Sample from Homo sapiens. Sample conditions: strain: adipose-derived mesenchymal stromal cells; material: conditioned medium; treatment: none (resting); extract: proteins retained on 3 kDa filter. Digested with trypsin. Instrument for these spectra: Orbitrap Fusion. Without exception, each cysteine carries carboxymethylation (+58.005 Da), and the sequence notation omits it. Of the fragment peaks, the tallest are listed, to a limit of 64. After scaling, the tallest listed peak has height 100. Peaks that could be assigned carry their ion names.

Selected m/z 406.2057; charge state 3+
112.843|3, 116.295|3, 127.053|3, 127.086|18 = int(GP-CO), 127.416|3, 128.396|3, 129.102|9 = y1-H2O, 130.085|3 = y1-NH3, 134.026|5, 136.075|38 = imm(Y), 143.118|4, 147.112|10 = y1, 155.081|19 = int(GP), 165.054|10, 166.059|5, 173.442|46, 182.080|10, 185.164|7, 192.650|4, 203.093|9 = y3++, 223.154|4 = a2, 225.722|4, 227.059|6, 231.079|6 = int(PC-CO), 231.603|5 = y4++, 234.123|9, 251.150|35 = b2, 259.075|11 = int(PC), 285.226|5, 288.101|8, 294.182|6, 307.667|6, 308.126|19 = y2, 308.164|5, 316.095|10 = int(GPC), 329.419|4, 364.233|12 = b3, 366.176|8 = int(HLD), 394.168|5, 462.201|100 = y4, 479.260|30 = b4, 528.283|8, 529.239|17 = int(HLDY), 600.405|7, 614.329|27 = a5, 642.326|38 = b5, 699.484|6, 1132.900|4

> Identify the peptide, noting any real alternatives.
#1 LHLDYIGPCK: 99%

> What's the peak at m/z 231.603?
mz=231.603; ion=y4++; description=the last 4 residues (GPCK), charge 2+

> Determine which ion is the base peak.
The signal at m/z 462.201 is annotated y4: the last 4 residues (GPCK), charge 1+.

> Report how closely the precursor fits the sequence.
From the calculated m/z, 406.2059, an error of -0.4 ppm follows.